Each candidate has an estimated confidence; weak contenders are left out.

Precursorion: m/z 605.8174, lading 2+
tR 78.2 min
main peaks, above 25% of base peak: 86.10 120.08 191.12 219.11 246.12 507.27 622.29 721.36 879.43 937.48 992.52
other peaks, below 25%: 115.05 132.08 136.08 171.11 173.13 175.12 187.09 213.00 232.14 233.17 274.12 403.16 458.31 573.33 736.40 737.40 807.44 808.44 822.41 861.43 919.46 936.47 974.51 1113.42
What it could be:
1. AFLGTVDFQGR (very high, 99%)
Modifications: none
Monoisotopic mass: 1209.6142 Da
Precursor mass error: +5.0 ppm
Explained intensity: 75%
Observed mass: 1209.620 Da
Order not shown by the fragments: A1-F2, F8-Q9
Fragment assignments:
a(2) 191.12
y(8) 879.43
b(2) 219.11
imm. F 120.08
imm. L/I 86.10
y(9) 992.52
y(4) 507.27
y(5) 622.29
y(6) 721.36
y(7) 822.41
y(8)-18 861.43
y(1) 175.12
y(9)-18 974.51
y(2) 232.14
LG internal 171.11
Probably co-isolated: SWEAYDAIVR (2+), giving b(2) 274.12, b(3) 403.16, y(4) 458.31, y(5) 573.33, y(6) 736.40, y(7) 807.44, y(8) 936.47

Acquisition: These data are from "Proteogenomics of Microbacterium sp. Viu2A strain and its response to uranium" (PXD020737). The analysed material came from Microbacterium sp. Experimental condition: strain: Viu2A. The sample was digested using trypsin. Data were collected on Q Exactive HF.